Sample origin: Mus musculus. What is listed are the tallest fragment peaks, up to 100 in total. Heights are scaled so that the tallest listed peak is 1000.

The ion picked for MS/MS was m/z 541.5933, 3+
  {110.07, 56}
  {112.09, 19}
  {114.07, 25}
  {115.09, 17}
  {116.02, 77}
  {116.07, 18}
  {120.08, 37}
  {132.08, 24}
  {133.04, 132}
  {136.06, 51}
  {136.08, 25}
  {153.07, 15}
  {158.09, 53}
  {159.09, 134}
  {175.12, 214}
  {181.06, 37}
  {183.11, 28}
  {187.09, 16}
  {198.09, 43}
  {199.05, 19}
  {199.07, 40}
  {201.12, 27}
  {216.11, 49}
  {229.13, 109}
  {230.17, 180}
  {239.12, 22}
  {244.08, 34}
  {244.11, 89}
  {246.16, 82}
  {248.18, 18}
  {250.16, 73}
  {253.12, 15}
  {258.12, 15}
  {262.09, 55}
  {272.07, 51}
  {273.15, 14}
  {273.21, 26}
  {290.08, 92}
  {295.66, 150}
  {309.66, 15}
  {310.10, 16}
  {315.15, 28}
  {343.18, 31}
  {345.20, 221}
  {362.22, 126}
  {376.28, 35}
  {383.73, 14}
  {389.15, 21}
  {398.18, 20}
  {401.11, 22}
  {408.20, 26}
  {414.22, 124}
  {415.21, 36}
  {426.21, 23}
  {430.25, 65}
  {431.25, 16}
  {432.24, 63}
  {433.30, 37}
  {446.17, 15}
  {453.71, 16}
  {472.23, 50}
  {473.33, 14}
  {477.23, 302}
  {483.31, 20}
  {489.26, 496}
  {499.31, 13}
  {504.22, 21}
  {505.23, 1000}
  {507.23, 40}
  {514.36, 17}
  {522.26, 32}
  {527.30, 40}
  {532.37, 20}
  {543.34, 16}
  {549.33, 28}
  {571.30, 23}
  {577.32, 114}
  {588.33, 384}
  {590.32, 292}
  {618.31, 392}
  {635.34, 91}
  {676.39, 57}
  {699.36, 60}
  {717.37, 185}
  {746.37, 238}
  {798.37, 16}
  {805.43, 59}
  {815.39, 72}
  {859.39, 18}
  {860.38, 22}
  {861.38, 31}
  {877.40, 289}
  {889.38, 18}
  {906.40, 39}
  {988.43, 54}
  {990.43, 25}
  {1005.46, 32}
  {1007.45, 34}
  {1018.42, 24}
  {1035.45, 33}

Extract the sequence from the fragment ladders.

The precursor ion (m/z 541.5933, charge 3+) has a neutral mass of 1621.758 Da.

y series read C-terminus first; origin at water plus a proton (19.018):
y1 175.12: +156.10 = R
y2 246.16: +71.04 = A
y3 432.24: +186.08 = W
y4 489.26: +57.02 = G
y5 588.33: +99.07 = V
y6 717.37: +129.04 = E
y7 877.40: +160.03 = C(+57.02)
y8 1005.46: +128.06 = Q
Intact peptide (MH+) less the final y ion: 617.31 = residues left unassigned

With a proton (1.007) as the starting point, the b ladder from the N-terminus reads:
b1 345.20: +344.19 = D with the terminal +229.16
b2 505.23: +160.03 = C(+57.02)
b3 618.31: +113.08 = L/I
b4 746.37: +128.06 = Q
b5 906.40: +160.03 = C(+57.02)
b6 1035.45: +129.05 = E

The peptide (tmt)-DC(cam)IQC(cam)EVGWAR is the match, with a theoretical mass of 1621.754 Da. Caveat: nothing in these steps tells L from I.

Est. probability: 0.99
Fragment annotation:
112.09	imm. R-NH3
133.04	imm. C(cam)
158.09	y1-NH3
159.09	imm. W
175.12	y1
216.11	internal-GW-CO
229.13	y2-NH3
230.17	cleaved tag
244.11	internal-GW
246.16	y2
258.12	internal-WA
262.09	internal-C(cam)E-CO
272.07	internal-C(cam)E-H2O
290.08	internal-C(cam)E
315.15	internal-GWA
343.18	internal-VGW
345.20	b1
389.15	internal-C(cam)EV
414.22	y3-H2O
415.21	y3-NH3
432.24	y3
446.17	internal-C(cam)EVG
472.23	y4-NH3
477.23	a2
489.26	y4
505.23	b2
571.30	y5-NH3
588.33	y5
590.32	a3
618.31	b3
699.36	y6-H2O
717.37	y6
746.37	b4
859.39	y7-H2O
860.38	y7-NH3
877.40	y7
889.38	b5-NH3
906.40	b5
988.43	y8-NH3
1005.46	y8
1007.45	a6
1018.42	b6-NH3
1035.45	b6